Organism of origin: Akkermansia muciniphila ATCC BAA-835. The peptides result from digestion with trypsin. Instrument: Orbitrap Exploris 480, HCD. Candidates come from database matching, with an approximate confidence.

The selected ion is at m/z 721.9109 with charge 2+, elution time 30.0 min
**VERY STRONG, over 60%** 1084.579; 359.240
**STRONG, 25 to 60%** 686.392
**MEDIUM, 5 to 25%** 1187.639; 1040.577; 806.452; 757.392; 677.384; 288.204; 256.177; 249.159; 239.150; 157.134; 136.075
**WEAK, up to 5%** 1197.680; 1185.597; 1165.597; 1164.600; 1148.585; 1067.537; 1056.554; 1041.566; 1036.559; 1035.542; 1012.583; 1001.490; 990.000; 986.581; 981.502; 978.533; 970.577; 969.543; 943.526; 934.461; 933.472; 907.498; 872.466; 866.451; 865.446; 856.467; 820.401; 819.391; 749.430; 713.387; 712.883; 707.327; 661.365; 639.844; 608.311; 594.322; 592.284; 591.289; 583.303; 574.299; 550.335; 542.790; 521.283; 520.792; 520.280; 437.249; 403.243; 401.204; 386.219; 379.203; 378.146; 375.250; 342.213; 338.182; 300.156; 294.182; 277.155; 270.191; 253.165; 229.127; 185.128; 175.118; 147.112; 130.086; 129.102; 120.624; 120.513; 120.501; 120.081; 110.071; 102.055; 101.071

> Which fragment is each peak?
359.24 -> y3 +IRA | 943.53 -> y9 | 1040.58 -> y10 +P | 520.79 -> y10++ | 1187.64 -> y11 +F | 594.32 -> y11++ | 256.18 -> b2 +VR | 403.24 -> b3 +F | 757.39 -> b7 | 379.20 -> b7++ | 856.47 -> b8 +V | 969.54 -> b9 +I | 1084.58 -> b10 +D | 542.79 -> b10++ | 1197.68 -> b11 +I | 677.38 -> b12++ +R | 229.13 -> y2-NH3 | 342.21 -> y3-NH3 | 239.15 -> b2-NH3 | 386.22 -> b3-NH3 | 1067.54 -> b10-NH3 | 375.25 -> a3 | 713.39 -> precursor-NH3++ | 270.19 -> int(IR) | 102.06 -> imm E | 120.08 -> imm F

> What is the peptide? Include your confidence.
VRFPAGEVIDIRA
Posterior probability: 99%
Probably co-isolated: AIDTLKLEGDEATGAQIVYR (3+, m/z 721.71): 175.12 -> y1 | 185.13 -> b2 | 300.16 -> b3 | 338.18 -> y2 | 401.20 -> b4 | 437.25 -> y3 | 550.34 -> y4 | 749.43 -> y6 | 806.45 -> y7 | 907.50 -> y8 | 978.53 -> y9 | 1056.55 -> b10 | 1185.60 -> b11